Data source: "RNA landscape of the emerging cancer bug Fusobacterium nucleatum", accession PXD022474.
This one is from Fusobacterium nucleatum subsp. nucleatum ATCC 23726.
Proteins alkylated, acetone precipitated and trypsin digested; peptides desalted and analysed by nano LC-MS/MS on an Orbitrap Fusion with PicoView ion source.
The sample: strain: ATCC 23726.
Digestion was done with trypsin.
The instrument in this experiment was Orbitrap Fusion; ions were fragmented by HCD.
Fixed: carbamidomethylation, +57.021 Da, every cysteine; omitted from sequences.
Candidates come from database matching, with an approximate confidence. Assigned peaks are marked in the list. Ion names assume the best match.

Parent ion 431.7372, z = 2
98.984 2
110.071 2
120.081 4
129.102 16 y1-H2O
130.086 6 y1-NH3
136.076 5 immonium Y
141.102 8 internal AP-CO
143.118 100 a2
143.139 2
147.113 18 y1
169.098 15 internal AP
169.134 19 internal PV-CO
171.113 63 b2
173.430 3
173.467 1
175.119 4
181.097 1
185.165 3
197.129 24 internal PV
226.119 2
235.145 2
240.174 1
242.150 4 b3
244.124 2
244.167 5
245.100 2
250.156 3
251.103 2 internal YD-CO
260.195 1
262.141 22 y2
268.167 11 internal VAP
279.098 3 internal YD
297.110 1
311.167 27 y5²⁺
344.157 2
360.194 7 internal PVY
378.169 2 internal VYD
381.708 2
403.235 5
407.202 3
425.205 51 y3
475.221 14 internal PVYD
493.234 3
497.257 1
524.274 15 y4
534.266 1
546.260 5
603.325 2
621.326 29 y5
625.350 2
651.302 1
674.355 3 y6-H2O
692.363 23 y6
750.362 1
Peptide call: AVAPVYDK [99%]
Mods: none; Elemental formula: C40H63N9O12; Monoisotopic mass: 861.4596 Da; From protein: Bacterial extracellular solute-binding protein, family 7 (HMPREF0397_0438, D5RB53); Species: Fusobacterium nucleatum; Neutral mass: 861.460 Da